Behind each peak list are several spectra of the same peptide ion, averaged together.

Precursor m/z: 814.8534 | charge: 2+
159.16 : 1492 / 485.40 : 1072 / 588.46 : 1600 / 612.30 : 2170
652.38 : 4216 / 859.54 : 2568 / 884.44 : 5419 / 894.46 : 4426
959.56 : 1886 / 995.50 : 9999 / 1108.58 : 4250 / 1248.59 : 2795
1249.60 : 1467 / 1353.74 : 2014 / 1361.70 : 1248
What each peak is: 652.38 [y5], 894.46 [y7 +EL], 995.50 [y8 +T], 1108.58 [y9 +L], 1353.74 [b11], 959.56 [b8-H2O], 1248.59 [b10-H2O], 1249.60 [b10-H2O isotope]
Interpretation: FEDELTELC(cam)ESEK
Estimated confidence: 90%
PTMs: carbamidomethylation on C9
Intensity explained: 67%

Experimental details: The biological material was derived from Zea mays. The fragments were produced by HCD. Fragment tolerance: 0.5 m/z.